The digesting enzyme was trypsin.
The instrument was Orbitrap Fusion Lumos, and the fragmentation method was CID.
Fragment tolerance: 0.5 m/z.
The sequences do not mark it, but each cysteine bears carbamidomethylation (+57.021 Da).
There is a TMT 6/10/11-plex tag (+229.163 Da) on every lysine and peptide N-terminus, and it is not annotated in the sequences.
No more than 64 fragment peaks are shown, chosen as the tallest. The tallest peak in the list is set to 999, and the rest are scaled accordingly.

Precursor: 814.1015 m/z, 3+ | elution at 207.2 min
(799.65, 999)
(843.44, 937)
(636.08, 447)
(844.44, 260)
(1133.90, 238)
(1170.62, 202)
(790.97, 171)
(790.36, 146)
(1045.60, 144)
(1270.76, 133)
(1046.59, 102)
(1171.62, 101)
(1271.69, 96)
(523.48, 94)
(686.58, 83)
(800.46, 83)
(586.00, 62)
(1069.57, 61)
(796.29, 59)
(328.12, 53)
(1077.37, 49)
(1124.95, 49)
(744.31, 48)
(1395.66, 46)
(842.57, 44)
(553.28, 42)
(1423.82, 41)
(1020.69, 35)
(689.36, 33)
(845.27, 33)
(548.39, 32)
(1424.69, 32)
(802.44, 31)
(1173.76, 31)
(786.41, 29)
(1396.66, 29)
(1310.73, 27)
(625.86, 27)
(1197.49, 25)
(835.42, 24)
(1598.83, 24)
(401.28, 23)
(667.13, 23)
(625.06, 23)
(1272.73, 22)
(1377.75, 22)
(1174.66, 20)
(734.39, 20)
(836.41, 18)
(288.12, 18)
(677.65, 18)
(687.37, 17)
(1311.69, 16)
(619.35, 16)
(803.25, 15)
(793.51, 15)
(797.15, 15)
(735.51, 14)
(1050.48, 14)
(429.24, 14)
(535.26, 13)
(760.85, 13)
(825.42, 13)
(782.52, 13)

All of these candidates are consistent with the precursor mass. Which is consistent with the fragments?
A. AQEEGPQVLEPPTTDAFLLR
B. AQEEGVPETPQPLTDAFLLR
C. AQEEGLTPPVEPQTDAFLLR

Option B. Count of matched b and y ions: 12 for A, 20 for B and 9 for C.

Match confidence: confident
Assigned peaks: 429.24 is b2, 523.48 is y9++, 548.39 is y4, 619.35 is y5, 636.08 is y11++, 686.58 is y12++, 689.36 is b11-H2O++, 734.39 is y6, 744.31 is b5, 790.36 is y14-H2O++, 799.65 is y14++, 835.42 is y7, 843.44 is b6, 844.44 is b6 isotope, 1020.69 is b17++, 1045.60 is y9, 1046.59 is y9 isotope, 1069.57 is b8, 1133.90 is b19++, 1170.62 is b9, 1171.62 is b9 isotope, 1173.76 is y10, 1174.66 is y10 isotope, 1270.76 is y11, 1271.69 is y11 isotope, 1377.75 is b11-H2O, 1395.66 is b11, 1396.66 is b11 isotope